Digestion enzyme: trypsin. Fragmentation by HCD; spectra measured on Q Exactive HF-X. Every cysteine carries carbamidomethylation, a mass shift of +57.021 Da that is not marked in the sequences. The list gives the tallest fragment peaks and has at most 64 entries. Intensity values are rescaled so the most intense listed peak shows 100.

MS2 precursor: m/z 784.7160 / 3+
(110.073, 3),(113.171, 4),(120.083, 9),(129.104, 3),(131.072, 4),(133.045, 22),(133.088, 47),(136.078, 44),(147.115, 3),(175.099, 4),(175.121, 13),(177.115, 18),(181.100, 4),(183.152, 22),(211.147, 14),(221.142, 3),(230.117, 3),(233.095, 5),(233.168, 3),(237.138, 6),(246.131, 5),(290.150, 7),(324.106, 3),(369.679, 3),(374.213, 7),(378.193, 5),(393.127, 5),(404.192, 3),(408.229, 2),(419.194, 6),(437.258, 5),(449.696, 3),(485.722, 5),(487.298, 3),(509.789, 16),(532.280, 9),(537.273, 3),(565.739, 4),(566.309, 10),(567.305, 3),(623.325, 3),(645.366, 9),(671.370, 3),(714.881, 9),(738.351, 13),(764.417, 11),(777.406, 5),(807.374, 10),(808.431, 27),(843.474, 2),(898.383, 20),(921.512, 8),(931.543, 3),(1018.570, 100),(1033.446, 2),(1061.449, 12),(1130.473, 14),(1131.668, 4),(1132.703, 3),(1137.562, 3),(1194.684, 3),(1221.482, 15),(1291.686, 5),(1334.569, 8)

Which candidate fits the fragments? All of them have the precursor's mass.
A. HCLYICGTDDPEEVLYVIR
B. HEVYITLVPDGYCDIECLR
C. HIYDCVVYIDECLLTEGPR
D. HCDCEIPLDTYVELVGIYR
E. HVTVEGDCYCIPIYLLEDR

Chosen: E (HVTVEGDCYCIPIYLLEDR). Match counts for b and y ions: 1 for A, 1 for B, 1 for C, 1 for D and 20 for E.

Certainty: 0.99
Fragment assignments: {"1018.570": "y8", "136.078": "Imm-Y", "808.431": "y6", "183.152": "int IP-CO", "133.045": "Imm-C(cam)", "898.383": "b8", "509.789": "y8(2+)", "1221.482": "b10", "211.147": "int IP", "738.351": "b7", "175.121": "y1", "1061.449": "b9", "645.366": "y5", "532.280": "y4", "1334.569": "b11", "921.512": "y7", "374.213": "int PIY", "290.150": "y2", "237.138": "b2", "419.194": "y3", "437.258": "b4", "1291.686": "y10", "369.679": "b7(2+)", "487.298": "int IPIY", "449.696": "b8(2+)", "110.073": "Imm-H", "324.106": "int CY", "623.325": "b6"}